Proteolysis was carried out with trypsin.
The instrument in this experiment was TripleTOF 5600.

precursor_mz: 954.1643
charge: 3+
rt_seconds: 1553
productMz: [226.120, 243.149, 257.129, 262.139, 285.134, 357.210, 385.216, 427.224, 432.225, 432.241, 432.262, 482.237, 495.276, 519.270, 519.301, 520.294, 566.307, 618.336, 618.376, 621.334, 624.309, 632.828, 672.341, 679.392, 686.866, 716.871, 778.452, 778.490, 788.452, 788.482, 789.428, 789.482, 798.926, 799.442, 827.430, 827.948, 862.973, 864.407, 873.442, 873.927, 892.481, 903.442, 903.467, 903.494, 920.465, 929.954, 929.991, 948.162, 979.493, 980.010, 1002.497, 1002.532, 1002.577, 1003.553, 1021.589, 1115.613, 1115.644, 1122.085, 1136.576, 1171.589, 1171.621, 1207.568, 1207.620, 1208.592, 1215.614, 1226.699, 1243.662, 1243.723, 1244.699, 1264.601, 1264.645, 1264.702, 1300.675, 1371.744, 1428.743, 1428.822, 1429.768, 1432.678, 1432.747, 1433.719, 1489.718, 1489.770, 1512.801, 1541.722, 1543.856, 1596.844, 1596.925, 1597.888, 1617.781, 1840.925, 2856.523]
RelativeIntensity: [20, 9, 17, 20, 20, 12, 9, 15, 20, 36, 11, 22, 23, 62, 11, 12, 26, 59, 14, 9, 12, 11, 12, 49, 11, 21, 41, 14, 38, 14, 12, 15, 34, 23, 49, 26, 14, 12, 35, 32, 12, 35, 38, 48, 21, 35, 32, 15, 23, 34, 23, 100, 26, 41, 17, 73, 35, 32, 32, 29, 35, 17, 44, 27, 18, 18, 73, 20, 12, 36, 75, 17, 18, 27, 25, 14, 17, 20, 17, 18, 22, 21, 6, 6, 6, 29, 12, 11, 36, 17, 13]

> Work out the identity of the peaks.
262.14 y2+ | 432.24 y4+ | 519.27 y5+ | 618.34 y6+ | 788.45 y8+ | 903.47 y9+ | 1002.53 y10+ | 1115.64 y11+ | 1243.66 y12+ | 1371.74 y13+ | 1428.74 y14+ | 1596.84 y16+ | 798.93 y16++ | 827.43 y17++ | 862.97 y18++ | 920.47 y19++ | 285.13 b2+ | 495.28 b4+ | 566.31 b5+ | 679.39 b6+ | 778.45 b7+ | 892.48 b8+ | 1136.58 b10+ | 1207.62 b11+ | 1264.65 b12+ | 632.83 b12++ | 1432.75 b14+ | 716.87 b14++ | 1489.72 b15+ | 1617.78 b16+ | 873.44 b17++ | 929.99 b18++ | 979.49 b19++ | 1122.09 b22++ | 1171.62 b23++ | 357.21 y3-H2O+ | 1226.70 y12-NH3+ | 1003.55 b9-H2O+ | 624.31 b12-NH3++ | 672.34 b13-H2O++ | 864.41 b17-H2O++ | 1840.93 b18-H2O+ | 948.16 parent-H2O+++ | 226.12 int(AGP) | 257.13 int(QQ) | 427.22 int(GQQI) | 482.24 int(PAGQQ) | 980.01 b19++ iso1 | 1429.77 y14+ iso1

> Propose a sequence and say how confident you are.
HFPIALVNEDAGPAGQQIVDGLVSGLDK (0.99)

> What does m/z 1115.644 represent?
The peak at m/z 1115.644 is the ion y11+, which here means the last 11 residues (IVDGLVSGLDK), charge 1+.

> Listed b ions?
b2, b4, b5, b6, b7, b8, b10, b11, b12, b14, b15, b16, b17, b18, b19, b22 and b23.